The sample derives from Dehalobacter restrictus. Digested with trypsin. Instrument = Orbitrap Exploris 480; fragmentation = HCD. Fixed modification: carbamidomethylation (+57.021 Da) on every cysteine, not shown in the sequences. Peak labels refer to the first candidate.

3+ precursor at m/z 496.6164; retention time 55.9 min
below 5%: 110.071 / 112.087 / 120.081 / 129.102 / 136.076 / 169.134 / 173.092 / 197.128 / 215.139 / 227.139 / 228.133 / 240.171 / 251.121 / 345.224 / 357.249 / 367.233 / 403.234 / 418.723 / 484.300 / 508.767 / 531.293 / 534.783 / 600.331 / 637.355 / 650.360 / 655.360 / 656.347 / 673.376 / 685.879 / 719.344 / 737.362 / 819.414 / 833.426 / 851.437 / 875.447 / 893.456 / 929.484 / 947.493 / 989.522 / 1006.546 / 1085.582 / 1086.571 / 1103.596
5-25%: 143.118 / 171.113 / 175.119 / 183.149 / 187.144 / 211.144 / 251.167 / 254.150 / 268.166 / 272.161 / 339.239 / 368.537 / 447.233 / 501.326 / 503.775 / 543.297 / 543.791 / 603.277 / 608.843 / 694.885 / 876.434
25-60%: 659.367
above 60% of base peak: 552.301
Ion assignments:
y1+ 175.119
y4+ 501.326
y4++ 251.167
y6+ 673.376
y7++ 418.723
y8+ 893.456
y8++ 447.233
y9+ 1006.546
y9++ 503.775
y10+ 1103.596
y10++ 552.301
y11++ 608.843
y12++ 659.367
y13++ 694.885
b2+ 171.113
b3+ 272.161
y4-NH3+ 484.300
y6-H2O+ 655.360
y6-NH3+ 656.347
y7-NH3+ 819.414
y8-H2O+ 875.447
y8-NH3+ 876.434
y9-NH3+ 989.522
y10-H2O+ 1085.582
y10-NH3+ 1086.571
y10-H2O++ 543.297
y10-NH3++ 543.791
y11-NH3++ 600.331
y12-H2O++ 650.360
y13-H2O++ 685.879
b3-H2O+ 254.150
b4-H2O+ 367.233
a2+ 143.118
int(AT) 173.092
int(LP-CO) 183.149
int(TL-CO) 187.144
int(TL-H2O) 197.128
int(LP) 211.144
int(TL) 215.139
int(PIG) 268.166
int(PIGYGD) 603.277
Imm-R-NH3 112.087
Imm-Y 136.076
Leading candidate: VATLPIGYGDGLRR [confident, 99%]
PTMs: none
Molecular formula: C66H110N20O19
Monoisotopic mass: 1486.8256 Da
Bonds covered: 10 of 13
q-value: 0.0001
Protein: Alanine racemase (alr, A0A857DLP5)
Organism: Dehalobacter restrictus
Neutral mass: 1486.827 Da
Order taken from the database: G9-D10, G11-R13